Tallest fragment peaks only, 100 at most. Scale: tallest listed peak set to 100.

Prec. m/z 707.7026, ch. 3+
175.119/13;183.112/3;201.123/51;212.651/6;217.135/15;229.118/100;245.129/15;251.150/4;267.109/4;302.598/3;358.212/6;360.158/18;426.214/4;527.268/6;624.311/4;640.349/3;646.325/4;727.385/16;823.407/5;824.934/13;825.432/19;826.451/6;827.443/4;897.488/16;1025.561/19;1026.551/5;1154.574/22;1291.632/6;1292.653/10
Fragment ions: 175.119 y1, 201.123 a2, 217.135 ML-28 internal, 229.118 b2, 245.129 ML internal, 251.150 LH internal, 267.109 HE internal, 358.212 LPF internal, 360.158 b3, 426.214 y3, 527.268 y4, 624.311 PFLHE internal, 640.349 y5, 646.325 y11^2, 727.385 y6, 824.934 y14^2, 825.432 y14^2+i, 826.451 y7, 897.488 y8, 1025.561 y9, 1154.574 y10, 1291.632 y11
Interpretation: VEMLPFLHEQAVSITNHR, firm
Mass error: +1.1 ppm | Bond coverage: 13 of 17 | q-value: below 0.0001

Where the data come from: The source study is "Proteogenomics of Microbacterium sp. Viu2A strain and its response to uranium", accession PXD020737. Species of origin: Microbacterium sp. The sample: strain: Viu2A. Digestion protease: trypsin. The mass spectrometer used for acquisition was Q Exactive HF.